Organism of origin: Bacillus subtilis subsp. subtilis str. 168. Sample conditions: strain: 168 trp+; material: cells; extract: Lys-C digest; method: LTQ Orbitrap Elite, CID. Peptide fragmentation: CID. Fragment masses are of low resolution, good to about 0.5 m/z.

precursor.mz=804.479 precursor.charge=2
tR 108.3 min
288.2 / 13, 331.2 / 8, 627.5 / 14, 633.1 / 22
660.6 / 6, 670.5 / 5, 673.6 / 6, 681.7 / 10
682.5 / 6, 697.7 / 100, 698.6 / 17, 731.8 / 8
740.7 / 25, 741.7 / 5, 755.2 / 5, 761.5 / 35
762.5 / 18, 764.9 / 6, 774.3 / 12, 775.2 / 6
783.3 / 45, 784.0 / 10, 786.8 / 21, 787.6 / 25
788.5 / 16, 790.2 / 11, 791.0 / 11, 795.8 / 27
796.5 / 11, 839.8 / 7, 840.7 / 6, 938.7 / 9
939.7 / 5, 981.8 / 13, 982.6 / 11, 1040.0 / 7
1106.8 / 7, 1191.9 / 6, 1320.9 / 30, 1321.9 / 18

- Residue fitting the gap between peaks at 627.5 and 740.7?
  A residue mass of 113.1, that of leucine or isoleucine (L/I), matches the observed gap of 113.2.

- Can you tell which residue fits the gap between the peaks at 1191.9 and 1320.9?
  Gap of 129.0 observed, consistent with residue mass 129.0 for glutamate (E).

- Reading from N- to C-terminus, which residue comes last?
  The residue is arginine (R).

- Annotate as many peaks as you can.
  288.2 is y2 +LR | 627.5 is y5 +PIE | 740.7 is y6 +I | 839.8 is y7 +V | 938.7 is y8 +V | 633.1 is y11^2 +LGR | 697.7 is y12^2 +E | 755.2 is y13^2 +D | 670.5 is b6 | 981.8 is b9 +VVI | 1191.9 is b11 +PI | 1320.9 is b12 +E | 795.8 is parent-H2O^2 | 741.7 is y6+i | 939.7 is y8+i | 1321.9 is b12+i

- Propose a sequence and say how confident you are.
  VDELGRVVIPIELR (confidence 99%)